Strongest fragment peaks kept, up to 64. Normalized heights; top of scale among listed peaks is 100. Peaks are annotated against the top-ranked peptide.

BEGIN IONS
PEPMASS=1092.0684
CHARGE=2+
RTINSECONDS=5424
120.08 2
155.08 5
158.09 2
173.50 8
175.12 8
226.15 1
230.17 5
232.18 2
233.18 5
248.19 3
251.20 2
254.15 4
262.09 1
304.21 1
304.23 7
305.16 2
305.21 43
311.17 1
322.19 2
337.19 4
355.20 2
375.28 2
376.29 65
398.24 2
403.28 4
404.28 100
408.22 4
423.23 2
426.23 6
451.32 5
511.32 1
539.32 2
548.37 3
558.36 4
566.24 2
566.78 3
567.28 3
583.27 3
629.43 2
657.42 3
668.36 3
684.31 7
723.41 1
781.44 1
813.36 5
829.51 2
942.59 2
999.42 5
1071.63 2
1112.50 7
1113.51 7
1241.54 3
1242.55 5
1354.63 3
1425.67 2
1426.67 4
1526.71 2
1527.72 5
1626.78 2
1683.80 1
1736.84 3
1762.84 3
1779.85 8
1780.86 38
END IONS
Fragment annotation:
y1 +R	175.12
y2 +F	322.19
y3 +T	423.23
y4 +C[Carbamidomethyl]	583.27
y5 +T	684.31
y6 +E	813.36
y8 +GE	999.42
y9 +L	1112.50
y10 +E	1241.54
y11 +I	1354.63
y12 +A	1425.67
y13 +T	1526.71
y16 +PGV	1779.85
b1 +[TMTpro]-V	404.28
b3 +PG	558.36
b4 +V	657.42
b6 +TA	829.51
b7 +I	942.59
b8 +E	1071.63
y1-NH3	158.09
y2-NH3	305.16
y4-NH3	566.24
y16-NH3	1762.84
a1	376.29
a4	629.43
int PG	155.08
int PGV	254.15
int TC[Carbamidomethyl]	262.09
int PGVT	355.20
int PGVTA	426.23
int PGVTAI	539.32
immonium F	120.08
tag ion	305.21
y9 iso1	1113.51
y12 iso1	1426.67
Possible sequences: {"[TMTpro]-VPGVTAIELGEETC[Carbamidomethyl]TFR": 0.99}
PTMs: a TMTpro tag on the N-terminus and carbamidomethylation on C14
Molecular formula: C89[13C]7H156N22[15N]2O31S
Bond coverage: 14 of 16

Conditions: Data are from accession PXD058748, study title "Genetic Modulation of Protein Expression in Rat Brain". organism=Rattus norvegicus. The peptides result from digestion with trypsin. MS/MS on Orbitrap Fusion, fragmentation by HCD.